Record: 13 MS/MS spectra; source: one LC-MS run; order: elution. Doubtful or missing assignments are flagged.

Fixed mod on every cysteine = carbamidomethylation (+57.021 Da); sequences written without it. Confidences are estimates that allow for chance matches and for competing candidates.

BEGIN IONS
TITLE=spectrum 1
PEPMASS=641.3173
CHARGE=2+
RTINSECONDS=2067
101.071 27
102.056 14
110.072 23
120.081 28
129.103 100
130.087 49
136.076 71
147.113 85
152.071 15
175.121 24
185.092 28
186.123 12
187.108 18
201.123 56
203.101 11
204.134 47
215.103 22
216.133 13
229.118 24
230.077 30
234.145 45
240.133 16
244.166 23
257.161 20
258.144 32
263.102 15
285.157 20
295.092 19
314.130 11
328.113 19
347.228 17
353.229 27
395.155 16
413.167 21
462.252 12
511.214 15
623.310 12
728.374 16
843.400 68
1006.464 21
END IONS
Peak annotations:
y1 +K 147.113
b3 +RPV 353.229
b6 +PYD 728.374
b7 +D 843.400
b8 +Y 1006.464
y1-H2O 129.103
y1-NH3 130.087
y2-H2O 257.161
y2-NH3 258.144
immonium Q 101.071
immonium Y 136.076
Rank 1: RPVPYDDYQK isolated at M+1, near certain, 99%
Backbone bonds with an ion: 5 of 9

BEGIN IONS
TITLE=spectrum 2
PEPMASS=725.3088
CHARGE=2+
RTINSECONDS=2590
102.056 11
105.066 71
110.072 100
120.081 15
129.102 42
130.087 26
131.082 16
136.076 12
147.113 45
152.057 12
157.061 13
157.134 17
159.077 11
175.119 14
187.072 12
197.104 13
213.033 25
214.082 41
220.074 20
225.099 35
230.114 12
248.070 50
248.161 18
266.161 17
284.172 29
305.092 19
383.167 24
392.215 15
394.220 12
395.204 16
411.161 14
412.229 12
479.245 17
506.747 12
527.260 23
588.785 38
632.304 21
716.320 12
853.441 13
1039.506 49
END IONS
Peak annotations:
y1 +K 147.113
y2 +H 284.172
y3 +Q 412.229
y4 +D 527.260
b2 +SC 248.070
b3 +G 305.092
y1-H2O 129.102
y1-NH3 130.087
y2-H2O 266.161
y3-H2O 394.220
y3-NH3 395.204
a2 220.074
immonium E 102.056
immonium H 110.072
Rank 1: SCGEGTIW[Dioxidation]DQHK, likely, 80%

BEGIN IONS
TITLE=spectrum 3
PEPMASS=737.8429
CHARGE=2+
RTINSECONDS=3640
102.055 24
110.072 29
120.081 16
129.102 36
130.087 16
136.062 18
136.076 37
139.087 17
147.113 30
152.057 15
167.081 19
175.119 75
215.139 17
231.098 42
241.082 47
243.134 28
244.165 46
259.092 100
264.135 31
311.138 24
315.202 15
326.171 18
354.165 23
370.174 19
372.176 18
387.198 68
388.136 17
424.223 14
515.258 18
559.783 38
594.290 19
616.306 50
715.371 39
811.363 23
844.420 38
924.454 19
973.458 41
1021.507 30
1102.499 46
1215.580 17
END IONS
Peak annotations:
y1 +R 175.119
y3 +PD 387.198
y4 +Q 515.258
y5 +T 616.306
y6 +V 715.371
y7 +E 844.420
y8 +E 973.458
y9 +E 1102.499
y10 +I 1215.580
b2 +EE 259.092
b3 +I 372.176
y3-NH3 370.174
b2-H2O 241.082
b3-H2O 354.165
a1 102.055
a2 231.098
internal EI-CO 215.139
internal EI 243.134
internal EEE 388.136
Rank 1: EEIEEEVTQPDR isolated at M+1, near certain, 99%
Backbone bonds with an ion: 9 of 11

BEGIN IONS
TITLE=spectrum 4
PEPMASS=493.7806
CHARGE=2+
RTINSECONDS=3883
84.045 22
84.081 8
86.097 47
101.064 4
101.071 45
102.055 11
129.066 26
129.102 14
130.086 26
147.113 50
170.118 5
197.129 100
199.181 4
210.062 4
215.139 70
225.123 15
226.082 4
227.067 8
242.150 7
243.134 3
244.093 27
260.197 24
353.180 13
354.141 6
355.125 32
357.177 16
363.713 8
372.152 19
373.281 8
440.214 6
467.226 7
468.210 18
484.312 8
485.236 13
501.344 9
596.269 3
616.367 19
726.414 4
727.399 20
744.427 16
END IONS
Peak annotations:
y1 +K 147.113
y2 +L 260.197
y3 +L 373.281
b2 +QN[Deamidated] 244.093
b3 +Q 372.152
b4 +L 485.236
y1-H2O 129.102
y1-NH3 130.086
y4-H2O 484.312
b2-H2O 226.082
b2-NH3 227.067
b3-H2O 354.141
b3-NH3 355.125
b4-H2O 467.226
b4-NH3 468.210
b5-H2O 596.269
a1 101.071
internal LE-CO 215.139
internal LE-H2O 225.123
internal QL 242.150
internal LE 243.134
internal N[Deamidated]QL 357.177
immonium E-H2O 84.045
immonium K-NH3 84.081
immonium L/I 86.097
immonium E 102.055
Rank 1: QN[Deamidated]QLELLK, very likely, 95%
Backbone bonds with an ion: 6 of 7

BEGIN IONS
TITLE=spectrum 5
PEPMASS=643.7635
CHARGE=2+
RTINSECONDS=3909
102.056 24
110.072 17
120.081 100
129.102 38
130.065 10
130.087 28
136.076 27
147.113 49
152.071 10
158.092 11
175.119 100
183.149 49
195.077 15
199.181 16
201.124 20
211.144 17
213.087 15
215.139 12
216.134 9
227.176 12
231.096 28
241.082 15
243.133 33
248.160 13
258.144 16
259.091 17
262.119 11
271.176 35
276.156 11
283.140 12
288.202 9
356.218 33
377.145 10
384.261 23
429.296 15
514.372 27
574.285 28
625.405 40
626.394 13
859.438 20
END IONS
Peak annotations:
y1 +K 147.113
y2 +E 276.156
b2 +EE 259.091
y1-H2O 129.102
y1-NH3 130.087
y2-H2O 258.144
b2-H2O 241.082
a1 102.056
a2 231.096
internal FND 377.145
immonium F 120.081
Rank 1: EEFNDASW[Dioxidation]EK, long shot, 35%

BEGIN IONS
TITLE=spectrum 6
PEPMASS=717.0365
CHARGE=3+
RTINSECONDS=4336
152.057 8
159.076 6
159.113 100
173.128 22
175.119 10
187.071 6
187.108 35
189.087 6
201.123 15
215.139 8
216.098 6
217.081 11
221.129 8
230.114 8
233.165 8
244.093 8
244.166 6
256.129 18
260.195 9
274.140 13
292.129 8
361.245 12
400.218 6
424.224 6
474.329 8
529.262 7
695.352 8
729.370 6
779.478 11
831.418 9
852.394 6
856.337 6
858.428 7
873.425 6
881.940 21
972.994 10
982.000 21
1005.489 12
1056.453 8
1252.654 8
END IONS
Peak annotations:
y2 +LK 260.195
y3 +T 361.245
y4 +L 474.329
y7 +PAH 779.478
y11 1252.654
y15²⁺ 831.418
y16²⁺ +T 881.940
y18²⁺ +SL 982.000
b2 +SV 187.108
b3 +S 274.140
y16-NH3²⁺ 873.425
y18-H2O²⁺ 972.994
b3-H2O 256.129
a2 159.113
internal TG 159.076
internal SL-CO 173.128
internal SL 201.123
internal LT 215.139
internal TN 216.098
internal DQ 244.093
Rank 1: SVSLTGTNHTEDQPAHLTLK, near certain, 99%
Backbone bonds with an ion: 9 of 19

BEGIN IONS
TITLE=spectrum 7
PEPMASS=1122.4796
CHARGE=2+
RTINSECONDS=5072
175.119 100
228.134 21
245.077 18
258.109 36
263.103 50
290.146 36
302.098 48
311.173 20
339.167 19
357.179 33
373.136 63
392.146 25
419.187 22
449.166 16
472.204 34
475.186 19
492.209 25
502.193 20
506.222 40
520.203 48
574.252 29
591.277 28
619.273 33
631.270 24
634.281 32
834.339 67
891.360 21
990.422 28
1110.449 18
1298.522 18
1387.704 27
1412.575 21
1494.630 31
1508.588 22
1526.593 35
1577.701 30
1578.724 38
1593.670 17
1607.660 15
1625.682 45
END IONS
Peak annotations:
y1 +R 175.119
y2 +D 290.146
y3 +E 419.187
y4 +S 506.222
y5 +Q 634.281
y10 1110.449
y12 +ST 1298.522
y13 +N 1412.575
y14 +N 1526.593
y15 +V 1625.682
b2 +FD 263.103
b3 +E 392.146
b4 +G 449.166
b5 +A 520.203
b6 +V 619.273
y6-H2O 834.339
y7-H2O 891.360
y14-H2O 1508.588
y15-H2O 1607.660
b5-H2O 502.193
a5 492.209
a6 591.277
internal GAV 228.134
internal DE 245.077
internal EGA 258.109
internal DEG 302.098
internal EGAV 357.179
internal DEGA 373.136
Rank 1: FDEGAVVNNSTSGGGW[Dioxidation]QSEDR, very likely, 85%
Backbone bonds with an ion: 14 of 20

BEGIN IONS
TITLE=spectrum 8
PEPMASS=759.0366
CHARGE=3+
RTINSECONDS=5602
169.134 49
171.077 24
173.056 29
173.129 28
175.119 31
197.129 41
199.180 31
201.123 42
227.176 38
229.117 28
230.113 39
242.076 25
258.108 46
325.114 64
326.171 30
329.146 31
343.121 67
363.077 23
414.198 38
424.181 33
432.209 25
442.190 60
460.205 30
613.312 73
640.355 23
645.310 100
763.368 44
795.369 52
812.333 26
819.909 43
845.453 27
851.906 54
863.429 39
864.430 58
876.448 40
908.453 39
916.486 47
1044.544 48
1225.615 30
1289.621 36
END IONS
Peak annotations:
y11 1289.621
y11²⁺ 645.310
y14²⁺ +AND 795.369
y15²⁺ +L 851.906
y16²⁺ +I 908.453
b2 +N[Deamidated]G 173.056
b5 +STV 460.205
y11-CH4SO 1225.615
y11-CH4SO²⁺ 613.312
y14-CH4SO²⁺ 763.368
y15-CH4SO²⁺ 819.909
y16-CH4SO²⁺ 876.448
b3-H2O 242.076
b4-H2O 343.121
b5-H2O 442.190
a5 432.209
internal LAND 414.198
Rank 1: N[Deamidated]GSTVILANDPDADRIQM[Oxidation]AEK, likely, 80% or N[Deamidated]GSTVILANDP[Oxidation]DADRIQMAEK, long shot, 5%

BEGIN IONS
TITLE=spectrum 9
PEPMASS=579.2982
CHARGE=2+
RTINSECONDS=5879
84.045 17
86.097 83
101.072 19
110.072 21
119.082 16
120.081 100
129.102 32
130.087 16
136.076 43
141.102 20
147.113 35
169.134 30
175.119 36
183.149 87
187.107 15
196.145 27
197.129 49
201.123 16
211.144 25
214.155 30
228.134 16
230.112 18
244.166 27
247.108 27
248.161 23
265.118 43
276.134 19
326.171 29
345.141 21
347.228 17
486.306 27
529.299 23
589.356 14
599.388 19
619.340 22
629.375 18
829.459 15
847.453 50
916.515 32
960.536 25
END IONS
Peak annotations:
y1 +K 147.113
y2 +T 248.161
y3 +V 347.228
y5 +LE 589.356
y1-H2O 129.102
y1-NH3 130.087
y7-NH3 847.453
a2 265.118
immonium E-H2O 84.045
immonium L/I 86.097
immonium Q 101.072
immonium F 120.081
immonium Y 136.076
Rank 1: EYFQLEVTK isolated at M+1, very likely, 95%
Backbone bonds with an ion: 4 of 8

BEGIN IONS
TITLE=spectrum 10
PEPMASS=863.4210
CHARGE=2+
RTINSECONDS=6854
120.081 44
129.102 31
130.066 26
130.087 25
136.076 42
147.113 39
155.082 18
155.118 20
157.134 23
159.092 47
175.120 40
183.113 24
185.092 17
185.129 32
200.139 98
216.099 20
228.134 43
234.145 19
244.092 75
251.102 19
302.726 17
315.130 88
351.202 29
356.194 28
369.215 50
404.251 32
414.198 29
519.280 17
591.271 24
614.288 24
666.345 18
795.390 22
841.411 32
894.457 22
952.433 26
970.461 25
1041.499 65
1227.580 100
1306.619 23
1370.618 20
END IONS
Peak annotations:
y1 +K 147.113
y2 +S 234.145
y9 952.433
b2 +NE 244.092
b3 +A 315.130
b4 +V 414.198
y1-H2O 129.102
y1-NH3 130.087
a2 216.099
immonium F 120.081
Rank 1: NEAVIM[Oxidation]VGNFADVDSK isolated at M+1, toss-up, 60%

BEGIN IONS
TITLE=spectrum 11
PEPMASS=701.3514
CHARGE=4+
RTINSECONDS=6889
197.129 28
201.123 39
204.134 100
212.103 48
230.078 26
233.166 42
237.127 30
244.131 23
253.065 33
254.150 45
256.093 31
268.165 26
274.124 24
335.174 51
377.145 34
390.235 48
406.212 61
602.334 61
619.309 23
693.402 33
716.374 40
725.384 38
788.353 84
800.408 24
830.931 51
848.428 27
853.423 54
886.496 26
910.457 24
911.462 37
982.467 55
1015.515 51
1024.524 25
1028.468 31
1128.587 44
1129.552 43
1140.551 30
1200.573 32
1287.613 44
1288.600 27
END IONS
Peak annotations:
y2 +GK 204.134
y3 +M 335.174
y4 +A 406.212
y6 +PV 602.334
y7 +N 716.374
y9 +AV 886.496
y10 +E 1015.515
y11 +L 1128.587
y14²⁺ +PSH 725.384
y16²⁺ +PN 830.931
y21²⁺ 1129.552
b3-H2O 256.093
b22-NH3²⁺ 1140.551
internal PVA 268.165
Rank 1: GSEGNVHVTM[Oxidation]LPNPSHLEAVNPVAMGK isolated at M+1, very likely, 85%
Backbone bonds with an ion: 11 of 26

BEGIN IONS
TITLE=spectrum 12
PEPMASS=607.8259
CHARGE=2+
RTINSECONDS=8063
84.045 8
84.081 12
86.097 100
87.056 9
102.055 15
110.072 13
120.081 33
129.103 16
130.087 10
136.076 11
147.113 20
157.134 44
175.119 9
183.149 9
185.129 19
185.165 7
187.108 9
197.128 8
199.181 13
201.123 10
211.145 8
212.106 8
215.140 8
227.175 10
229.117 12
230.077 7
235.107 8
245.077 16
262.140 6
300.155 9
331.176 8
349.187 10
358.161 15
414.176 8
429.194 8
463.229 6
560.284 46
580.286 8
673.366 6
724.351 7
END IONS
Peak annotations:
y1 +K 147.113
y2 +W[Oxidation] 349.187
y3 +N 463.229
y4 +P 560.284
y5 +I 673.366
b2 +AL 185.129
b3 +D 300.155
b4 +E 429.194
y1-H2O 129.103
y1-NH3 130.087
y2-H2O 331.176
a2 157.134
internal IP-CO 183.149
internal LI-CO 199.181
internal LD-CO 201.123
internal IP 211.145
internal LI 227.175
internal LD 229.117
internal DE 245.077
internal LDE 358.161
internal PNW[Oxidation] 414.176
immonium E-H2O 84.045
immonium K-NH3 84.081
immonium L/I 86.097
immonium N 87.056
immonium E 102.055
Rank 1: ALDELIPNW[Oxidation]K, likely, 75%

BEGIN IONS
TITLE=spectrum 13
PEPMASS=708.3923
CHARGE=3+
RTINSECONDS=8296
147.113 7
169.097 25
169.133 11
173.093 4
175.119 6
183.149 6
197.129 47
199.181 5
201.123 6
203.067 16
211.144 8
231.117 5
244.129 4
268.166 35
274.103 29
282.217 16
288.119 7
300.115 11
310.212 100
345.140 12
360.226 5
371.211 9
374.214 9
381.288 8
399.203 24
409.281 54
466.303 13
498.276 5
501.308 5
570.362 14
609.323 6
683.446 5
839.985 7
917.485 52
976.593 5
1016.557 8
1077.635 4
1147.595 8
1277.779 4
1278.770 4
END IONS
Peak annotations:
y1 +K 147.113
y4 +GGV 360.226
y6 +PI 570.362
y7 +L 683.446
y10 +GHV 976.593
y11 +T 1077.635
b2 +SD 203.067
b3 +A 274.103
b4 +A 345.140
Rank 1: SDAAVTGEISLTGHVLPIGGVK isolated at M+2, very likely, 90%
Backbone bonds with an ion: 9 of 21

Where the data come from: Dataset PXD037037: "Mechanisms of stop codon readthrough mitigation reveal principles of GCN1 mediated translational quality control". The study covers Caenorhabditis elegans and Homo sapiens. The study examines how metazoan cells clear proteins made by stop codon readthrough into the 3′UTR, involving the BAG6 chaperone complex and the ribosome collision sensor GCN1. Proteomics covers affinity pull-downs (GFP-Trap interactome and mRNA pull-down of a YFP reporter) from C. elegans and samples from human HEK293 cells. The protein sample was treated with trypsin for digestion. Acquired on Q Exactive HF with HCD.